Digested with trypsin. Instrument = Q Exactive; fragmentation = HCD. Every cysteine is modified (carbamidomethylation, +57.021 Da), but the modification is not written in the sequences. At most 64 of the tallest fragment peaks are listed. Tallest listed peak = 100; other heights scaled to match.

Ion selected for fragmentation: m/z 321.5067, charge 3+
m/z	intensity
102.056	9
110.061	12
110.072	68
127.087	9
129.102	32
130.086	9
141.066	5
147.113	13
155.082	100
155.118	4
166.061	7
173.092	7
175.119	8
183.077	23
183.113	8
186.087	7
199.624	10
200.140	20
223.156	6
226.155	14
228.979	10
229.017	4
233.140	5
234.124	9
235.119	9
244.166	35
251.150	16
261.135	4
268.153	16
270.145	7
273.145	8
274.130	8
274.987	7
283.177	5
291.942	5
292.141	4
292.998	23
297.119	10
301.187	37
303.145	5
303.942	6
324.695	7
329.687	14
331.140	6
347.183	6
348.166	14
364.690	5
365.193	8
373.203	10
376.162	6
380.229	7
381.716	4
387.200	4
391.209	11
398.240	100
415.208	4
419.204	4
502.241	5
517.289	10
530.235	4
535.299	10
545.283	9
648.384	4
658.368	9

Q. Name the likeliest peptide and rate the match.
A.
1. EANLHPGPK [secure]

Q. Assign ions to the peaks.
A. 102.056 [a1] | 110.072 [Imm-H] | 127.087 [int(PG-CO)] | 129.102 [y1-H2O] | 130.086 [y1-NH3] | 147.113 [y1] | 155.082 [int(PG)] | 173.092 [a2] | 183.077 [b2-H2O] | 186.087 [int(AN)] | 199.624 [y4++] | 223.156 [int(LH-CO)] | 226.155 [y2-H2O] | 235.119 [int(HP)] | 244.166 [y2] | 251.150 [int(LH)] | 268.153 [y5++] | 283.177 [y3-H2O] | 292.141 [int(HPG)] | 297.119 [b3-H2O] | 301.187 [y3] | 324.695 [y6++] | 365.193 [int(NLH)] | 373.203 [y7-NH3++] | 380.229 [y4-H2O] | 381.716 [y7++] | 398.240 [y4] | 535.299 [y5] | 648.384 [y6]

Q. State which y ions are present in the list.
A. y1, y2, y3, y4, y5, y6 and y7.

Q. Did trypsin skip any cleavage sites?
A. No site was missed.